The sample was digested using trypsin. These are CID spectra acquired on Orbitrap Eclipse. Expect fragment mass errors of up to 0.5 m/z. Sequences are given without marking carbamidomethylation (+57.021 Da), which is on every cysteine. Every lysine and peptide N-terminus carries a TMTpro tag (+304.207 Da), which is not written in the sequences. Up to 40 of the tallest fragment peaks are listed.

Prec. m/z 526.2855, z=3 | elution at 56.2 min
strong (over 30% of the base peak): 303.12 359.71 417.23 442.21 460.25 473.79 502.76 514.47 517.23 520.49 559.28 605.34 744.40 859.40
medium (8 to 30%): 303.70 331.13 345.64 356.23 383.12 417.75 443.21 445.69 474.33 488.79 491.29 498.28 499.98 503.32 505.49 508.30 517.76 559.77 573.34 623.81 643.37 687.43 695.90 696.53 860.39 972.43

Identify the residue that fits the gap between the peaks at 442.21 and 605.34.
For a gap of 163.13, the match is tyrosine (Y), with residue mass 163.06.

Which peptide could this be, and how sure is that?
1) HYLDGNIEGVR (very strong, 99%)

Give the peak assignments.
303.12 (b2 2+), 331.13 (y3), 359.71 (b3 2+), 417.23 (b4 2+), 442.21 (b1), 445.69 (b5 2+), 460.25 (y4), 502.76 (b6 2+), 520.49 (prec-H2O 3+), 559.28 (b7 2+), 573.34 (y5), 605.34 (b2), 623.81 (b8 2+), 643.37 (b9-H2O 2+), 687.43 (y6), 744.40 (y7), 859.40 (y8), 860.39 (y8 13C), 972.43 (y9)

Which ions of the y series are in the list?
y3, y4, y5, y6, y7, y8 and y9.

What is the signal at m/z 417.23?
The signal at m/z 417.23 is annotated b4 2+: the first 4 residues (HYLD), charge 2+.